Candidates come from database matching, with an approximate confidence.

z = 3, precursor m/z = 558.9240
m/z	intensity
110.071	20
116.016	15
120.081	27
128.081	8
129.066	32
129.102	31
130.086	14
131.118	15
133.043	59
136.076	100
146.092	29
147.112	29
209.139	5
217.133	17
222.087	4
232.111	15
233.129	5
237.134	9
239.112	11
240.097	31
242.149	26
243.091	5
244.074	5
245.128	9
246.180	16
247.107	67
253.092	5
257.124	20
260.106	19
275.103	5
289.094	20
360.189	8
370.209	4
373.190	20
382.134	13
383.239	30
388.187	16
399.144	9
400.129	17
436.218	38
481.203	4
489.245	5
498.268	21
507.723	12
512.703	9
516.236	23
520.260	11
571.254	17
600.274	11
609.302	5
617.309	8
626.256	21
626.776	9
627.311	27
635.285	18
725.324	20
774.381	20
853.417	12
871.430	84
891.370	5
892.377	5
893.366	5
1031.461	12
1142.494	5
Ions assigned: 147.112 y1; 246.180 y2; 383.239 y3; 498.268 y4; 627.311 y5; 774.381 y6; 871.430 y7; 436.218 y7²⁺; 1031.461 y8; 275.103 b2; 388.187 b3; 129.102 y1-H2O; 130.086 y1-NH3; 609.302 y5-H2O; 853.417 y7-H2O; 507.723 y8-NH3²⁺; 1142.494 y9-NH3; 571.254 y9-H2O²⁺; 635.285 y10-H2O²⁺; 247.107 a2; 360.189 a3; 209.139 int(HV-CO); 217.133 int(PF-CO); 237.134 int(HV); 242.149 int(LQ); 245.128 int(PF); 253.092 int(DH); 257.124 int(QQ); 289.094 int(QC(+57.02)); 370.209 int(LQQ); 382.134 int(EDH); 481.203 int(EDHV); 626.256 int(PFEDH); 725.324 int(PFEDHV); 110.071 imm(H); 120.081 imm(F); 133.043 imm(C(cam)); 136.076 imm(Y)
Sequence: (-17.03)-QYLQQC(+57.02)PFEDHVK, probability 0.99
Modifications: cyclisation to pyroglutamate on the N-terminus and carbamidomethylation on C6; Precursor mass error: -0.4 ppm; Explained intensity: 72%; Protein match: Albumin (ALB, P02768); Species: Homo sapiens; Neutral mass: 1673.750 Da
Probably mixed in: C(+57.02)VLFPYGGC(+57.02)QGNGNK [z=3] - 260.106 b2; 373.190 b3; 520.260 b4; 617.309 b5; 891.370 y9

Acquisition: The sample is from Homo sapiens. Recorded for this sample: material: urine; clinical group: healthy; extract: protein fraction (ultrafiltration retentate, digested); fraction: fraction 3-5; method: LC-MS/MS, Q Exactive. Fragmentation used: HCD.